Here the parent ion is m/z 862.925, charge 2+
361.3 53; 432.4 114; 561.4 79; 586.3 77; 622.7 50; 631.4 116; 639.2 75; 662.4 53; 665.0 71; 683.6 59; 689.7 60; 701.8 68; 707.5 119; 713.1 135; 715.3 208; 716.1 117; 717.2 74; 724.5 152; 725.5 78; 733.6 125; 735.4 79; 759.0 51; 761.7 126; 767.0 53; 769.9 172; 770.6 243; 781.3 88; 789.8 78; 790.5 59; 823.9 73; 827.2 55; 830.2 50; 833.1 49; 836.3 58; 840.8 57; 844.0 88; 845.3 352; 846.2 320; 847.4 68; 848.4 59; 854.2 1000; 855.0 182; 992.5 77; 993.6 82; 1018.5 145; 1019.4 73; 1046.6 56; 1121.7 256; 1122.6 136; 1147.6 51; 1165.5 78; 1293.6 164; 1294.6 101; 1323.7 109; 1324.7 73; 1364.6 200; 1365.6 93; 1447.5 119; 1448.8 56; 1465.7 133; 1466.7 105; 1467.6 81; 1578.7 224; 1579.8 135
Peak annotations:
y3 +TIK 361.3
y6 +FQA 707.5
y8 +ER 992.5
y9 +E 1121.7
y9++ 561.4
y11 +SD 1323.7
y11++ 662.4
y12++ +T 713.1
y13++ +N 769.9
b9 1018.5
b10 +F 1165.5
b11 +Q 1293.6
b12 +A 1364.6
b13 +T 1465.7
b13++ 733.6
b14 +I 1578.7
b6-H2O 586.3
b7-H2O 715.3
b8-NH3 845.3
b10-H2O 1147.6
y4 or y7++ 432.4
precursor-H2O++ 854.2
b7-H2O isotope 716.1
b9 isotope 1019.4
y9 isotope 1122.6
b11 isotope 1294.6
y11 isotope 1324.7
b12 isotope 1365.6
b13 isotope 1466.7
b14 isotope 1579.8
Possible identities:
#1 SVNTSDEERFQATIK | 99%
Calculated mass: 1723.8377 Da
Share of listed intensity explained: 61%
Residues the ladder does not order: S1-V2, S5-D6, E8-R9

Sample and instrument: Species in the dataset: Bathymodiolus thermophilus and Bathymodiolus azoricus. Experimental condition: material: gill tissue. The protease used was trypsin. MS2 resolution: low (0.5 m/z tolerance).